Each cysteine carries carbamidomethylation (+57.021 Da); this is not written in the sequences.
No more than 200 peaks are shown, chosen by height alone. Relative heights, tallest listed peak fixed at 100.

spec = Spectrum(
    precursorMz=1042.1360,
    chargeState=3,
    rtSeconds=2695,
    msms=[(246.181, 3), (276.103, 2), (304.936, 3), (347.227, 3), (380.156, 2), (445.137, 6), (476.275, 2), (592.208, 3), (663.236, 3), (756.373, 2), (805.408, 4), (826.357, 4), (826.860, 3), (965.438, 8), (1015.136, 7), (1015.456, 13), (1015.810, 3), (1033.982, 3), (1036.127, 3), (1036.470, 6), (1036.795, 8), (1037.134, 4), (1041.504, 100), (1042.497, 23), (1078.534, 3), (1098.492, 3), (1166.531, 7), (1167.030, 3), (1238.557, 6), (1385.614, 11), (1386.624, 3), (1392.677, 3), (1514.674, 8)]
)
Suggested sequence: QM[Oxidation]EGFALHEGTGAKHEFCLCGGQSETVK, strong, 90%
Mods: oxidation on M2
Precursor mass error: +0.4 ppm
Bond coverage: 12 of 27
Residues whose order the peaks leave open: Q1-M2, E3-L7, H8-K14, G21-S24, V27-K28
Annotated peaks: y12 (1385.614), precursor-NH3 3+ 13C (1036.795), y13 (1514.674), y9 (965.438), y21 2+ (1166.531), precursor-NH3 3+ (1036.470), b4-NH3 (445.137), y11 (1238.557), precursor-NH3 3+ 13C2 (1037.134), y8 (805.408), y14 2+ (826.357), b10-H2O (1098.492), y21 2+ 13C (1167.030), y10 (1078.534), b6-NH3 (663.236), precursor-H2O 3+ (1036.127), y2 (246.181), b5-NH3 (592.208), y12 13C (1386.624), y3 (347.227), y14 2+ 13C (826.860), y4 (476.275), b2 (276.103)

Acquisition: The sample was taken from Dreissena polymorpha. Enzyme: trypsin. Acquisition instrument: Q Exactive HF.